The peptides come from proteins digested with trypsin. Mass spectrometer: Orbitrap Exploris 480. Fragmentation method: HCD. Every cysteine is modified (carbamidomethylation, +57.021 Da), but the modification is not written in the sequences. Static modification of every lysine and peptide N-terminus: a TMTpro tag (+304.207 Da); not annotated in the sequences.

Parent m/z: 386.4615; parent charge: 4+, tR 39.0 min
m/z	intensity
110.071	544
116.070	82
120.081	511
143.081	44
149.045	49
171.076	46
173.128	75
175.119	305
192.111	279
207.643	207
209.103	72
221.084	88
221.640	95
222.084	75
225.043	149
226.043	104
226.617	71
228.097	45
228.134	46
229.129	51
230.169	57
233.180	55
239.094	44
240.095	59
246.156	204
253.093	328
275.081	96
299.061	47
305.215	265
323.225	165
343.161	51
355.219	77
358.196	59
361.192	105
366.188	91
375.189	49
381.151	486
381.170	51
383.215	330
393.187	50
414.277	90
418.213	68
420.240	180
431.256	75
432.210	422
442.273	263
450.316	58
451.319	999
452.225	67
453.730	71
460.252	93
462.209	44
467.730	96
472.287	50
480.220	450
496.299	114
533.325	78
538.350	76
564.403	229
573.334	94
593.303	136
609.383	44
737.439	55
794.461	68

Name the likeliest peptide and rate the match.
#1 HFCGGALIHAR	secure

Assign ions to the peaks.
110.071 = imm H, 120.081 = imm F, 175.119 = y_1, 192.111 = y_3 2+, 221.640 = b_1 2+, 229.129 = y_2-NH3, 246.156 = y_2, 275.081 = int(CGG), 305.215 = tag ion, 366.188 = y_3-NH3, 375.189 = b_3 2+, 383.215 = y_3, 414.277 = a_1, 432.210 = b_5 2+, 442.273 = b_1, 467.730 = b_6 2+, 496.299 = y_4, 609.383 = y_5, 737.439 = y_7, 794.461 = y_8

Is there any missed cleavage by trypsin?
There are none.

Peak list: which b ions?
b1, b3, b5 and b6.